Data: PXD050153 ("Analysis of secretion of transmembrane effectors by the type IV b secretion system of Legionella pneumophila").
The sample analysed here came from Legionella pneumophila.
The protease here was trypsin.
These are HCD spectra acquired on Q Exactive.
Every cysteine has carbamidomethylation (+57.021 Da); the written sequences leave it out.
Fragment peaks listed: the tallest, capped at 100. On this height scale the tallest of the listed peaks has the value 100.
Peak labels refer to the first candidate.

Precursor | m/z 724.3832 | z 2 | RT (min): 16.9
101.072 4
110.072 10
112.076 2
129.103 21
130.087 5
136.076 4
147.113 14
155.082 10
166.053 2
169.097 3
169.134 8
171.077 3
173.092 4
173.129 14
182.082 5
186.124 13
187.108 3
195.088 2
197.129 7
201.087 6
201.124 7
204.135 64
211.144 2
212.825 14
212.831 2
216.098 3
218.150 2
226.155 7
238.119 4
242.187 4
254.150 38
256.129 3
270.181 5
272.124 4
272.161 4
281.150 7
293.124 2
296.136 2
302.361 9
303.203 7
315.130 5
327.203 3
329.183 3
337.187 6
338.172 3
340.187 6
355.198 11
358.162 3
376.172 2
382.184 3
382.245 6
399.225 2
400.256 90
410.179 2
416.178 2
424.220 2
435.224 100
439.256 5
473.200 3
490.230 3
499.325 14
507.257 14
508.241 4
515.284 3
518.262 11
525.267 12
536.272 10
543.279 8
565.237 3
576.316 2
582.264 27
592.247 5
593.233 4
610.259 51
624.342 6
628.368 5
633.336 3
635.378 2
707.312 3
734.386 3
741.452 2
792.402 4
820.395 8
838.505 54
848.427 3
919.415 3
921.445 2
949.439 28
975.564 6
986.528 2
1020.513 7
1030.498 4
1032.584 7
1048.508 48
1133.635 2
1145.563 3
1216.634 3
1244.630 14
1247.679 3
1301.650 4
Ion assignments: imm. H 110.072, y1-18 129.103, y1-17 130.087, y1 147.113, int VP-28 169.134, a2 173.092, y2-18 186.124, y2-17 187.108, int GH 195.088, int VP 197.129, b2 201.087, y2 204.135, int PI 211.144, int NT 216.098, int PVG 254.150, int TGH 296.136, y3 303.203, b3 315.130, int PIQ(+0.98) 340.187, y4-18 382.245, y4 400.256, int NTGH 410.179, b4 416.178, int PIQ(+0.98)V 439.256, b5 473.200, y5 499.325, a6 582.264, b6-18 592.247, b6-17 593.233, b6 610.259, y12^2 624.342, y6 628.368, int PIQ(+0.98)VPV 635.378, b7 707.312, y7 741.452, a8 792.402, b8 820.395, y8 838.505, a9 921.445, b9 949.439, y9 975.564, a10 1020.513, b10-18 1030.498, y10 1032.584, b10 1048.508, y11 1133.635, b11 1145.563, a12 1216.634, b12 1244.630, y12 1247.679, b13 1301.650
Likeliest peptide: AENTGHPIQ(+0.98)VPVGK [confident]
Modifications: deamidation on Q9
Theoretical neutral mass: 1446.7467 Da
Matched intensity: 65%
Source protein: ATP synthase subunit beta (atpD, Q5ZRA1)
Protein positions: 67-80
Organism: Legionella pneumophila
Residues the ladder does not order: A1-E2